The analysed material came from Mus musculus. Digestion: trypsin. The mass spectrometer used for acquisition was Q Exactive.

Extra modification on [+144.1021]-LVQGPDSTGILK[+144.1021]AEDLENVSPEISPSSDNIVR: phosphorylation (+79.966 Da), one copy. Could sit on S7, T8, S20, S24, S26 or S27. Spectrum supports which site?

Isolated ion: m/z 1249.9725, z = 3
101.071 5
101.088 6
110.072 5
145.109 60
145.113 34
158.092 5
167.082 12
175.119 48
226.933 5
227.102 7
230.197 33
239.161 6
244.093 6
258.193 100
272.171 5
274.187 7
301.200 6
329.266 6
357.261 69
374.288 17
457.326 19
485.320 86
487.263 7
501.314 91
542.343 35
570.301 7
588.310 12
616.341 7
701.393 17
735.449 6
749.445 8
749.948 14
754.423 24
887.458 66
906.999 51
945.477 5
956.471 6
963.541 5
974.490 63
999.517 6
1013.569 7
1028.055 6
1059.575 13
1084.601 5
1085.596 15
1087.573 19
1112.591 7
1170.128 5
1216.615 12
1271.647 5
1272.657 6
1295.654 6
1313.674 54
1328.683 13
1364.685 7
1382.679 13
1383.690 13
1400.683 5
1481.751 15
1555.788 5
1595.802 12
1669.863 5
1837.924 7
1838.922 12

On the basis of y9 at 974.490, y10 at 1087.573 and y12 at 1313.674, the site that fits is S20, not S24. Evidence: y8 at 887.458, y9 at 974.490 and y12 at 1313.674. Fits S20. Does not fit S26. A modification at S20 accounts for y8 at 887.458, y9 at 974.490 and y12 at 1313.674, whereas one at S27 does not. The modified site is S20, giving [+144.1021]-LVQGPDSTGILK[+144.1021]AEDLENVS[+79.9663]PEISPSSDNIVR.

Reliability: confident
What each peak is: [(175.119, "y1"), (274.187, "y2"), (501.314, "y4"), (616.341, "y5"), (887.458, "y8"), (974.490, "y9"), (1087.573, "y10"), (1216.615, "y11"), (1313.674, "y12"), (258.193, "b1"), (357.261, "b2"), (485.320, "b3"), (542.343, "b4"), (754.423, "b6"), (999.517, "b9"), (749.445, "b12++"), (906.999, "b15++"), (963.541, "b16++"), (1028.055, "b17++"), (158.092, "y1-NH3"), (956.471, "y9-H2O"), (1295.654, "y12-H2O"), (1382.679, "y13-H3PO4"), (1481.751, "y14-H3PO4"), (1595.802, "y15-H3PO4"), (1837.924, "y17-H3PO4"), (230.197, "a1"), (329.266, "a2"), (457.326, "a3"), (227.102, "internal PE"), (244.093, "internal EN"), (588.310, "internal K[+144.1021]AED"), (101.071, "immonium Q"), (145.109, "tag ion"), (1383.690, "y13-H3PO4 iso1"), (1838.922, "y17-H3PO4 iso1")]